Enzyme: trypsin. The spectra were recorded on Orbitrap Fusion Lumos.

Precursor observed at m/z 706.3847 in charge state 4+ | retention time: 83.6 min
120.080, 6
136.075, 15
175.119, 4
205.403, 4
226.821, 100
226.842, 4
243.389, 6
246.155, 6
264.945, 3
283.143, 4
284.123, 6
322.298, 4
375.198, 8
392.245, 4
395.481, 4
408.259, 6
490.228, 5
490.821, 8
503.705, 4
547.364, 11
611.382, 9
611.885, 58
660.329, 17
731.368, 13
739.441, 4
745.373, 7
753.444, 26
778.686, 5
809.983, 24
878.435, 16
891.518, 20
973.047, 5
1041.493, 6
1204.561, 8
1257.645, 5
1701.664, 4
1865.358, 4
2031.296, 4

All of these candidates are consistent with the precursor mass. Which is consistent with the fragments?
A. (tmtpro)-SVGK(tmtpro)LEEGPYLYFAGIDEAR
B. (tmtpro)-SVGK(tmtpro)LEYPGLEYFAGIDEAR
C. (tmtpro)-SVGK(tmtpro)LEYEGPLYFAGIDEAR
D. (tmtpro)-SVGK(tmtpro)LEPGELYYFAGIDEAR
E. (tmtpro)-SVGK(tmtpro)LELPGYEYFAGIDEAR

The answer is D.

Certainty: confident, 99%
Ion assignments:
F immonium: 120.08
Y immonium: 136.08
y1: 175.12
y2: 246.16
internal EPG: 284.12
y3: 375.20
b1: 392.25
y4: 490.23
b4^2: 490.82
b5^2: 547.36
b6^2: 611.89
y6: 660.33
y7: 731.37
b9^2: 753.44
b10^2: 809.98
y8: 878.44
b11^2: 891.52
b12^2: 973.05
y9: 1041.49
y10: 1204.56